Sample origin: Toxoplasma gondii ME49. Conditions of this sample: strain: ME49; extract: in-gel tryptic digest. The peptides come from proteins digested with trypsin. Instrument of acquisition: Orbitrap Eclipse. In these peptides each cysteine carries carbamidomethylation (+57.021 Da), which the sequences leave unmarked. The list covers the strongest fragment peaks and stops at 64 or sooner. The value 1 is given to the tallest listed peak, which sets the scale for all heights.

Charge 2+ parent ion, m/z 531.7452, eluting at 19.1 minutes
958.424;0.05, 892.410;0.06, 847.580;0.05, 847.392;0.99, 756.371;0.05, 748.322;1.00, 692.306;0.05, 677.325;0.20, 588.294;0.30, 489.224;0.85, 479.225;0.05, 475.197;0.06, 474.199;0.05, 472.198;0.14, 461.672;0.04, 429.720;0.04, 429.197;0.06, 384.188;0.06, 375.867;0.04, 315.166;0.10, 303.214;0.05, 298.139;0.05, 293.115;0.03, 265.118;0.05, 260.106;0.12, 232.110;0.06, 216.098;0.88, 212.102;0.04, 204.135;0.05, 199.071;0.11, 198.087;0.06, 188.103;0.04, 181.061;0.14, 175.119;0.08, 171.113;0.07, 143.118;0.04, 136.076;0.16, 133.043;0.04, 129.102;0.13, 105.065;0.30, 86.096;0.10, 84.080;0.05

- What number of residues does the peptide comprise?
  9 amino acid residues.

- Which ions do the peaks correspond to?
  175.119: y1
489.224: y4
588.294: y5
748.322: y6
847.392: y7
216.098: b2
315.166: b3
475.197: b4
472.198: y4-17
958.424: y8-17
198.087: b2-18
199.071: b2-17
298.139: b3-17
188.103: a2
232.110: internal-VC-28
260.106: internal-VC
133.043: imm C(cam)

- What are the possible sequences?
  1. SQVCVPCGR - 99%

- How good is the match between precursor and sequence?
  m/z calculated: 531.7446. Resulting error: +1.1 ppm.

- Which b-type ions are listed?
  b2, b3 and b4.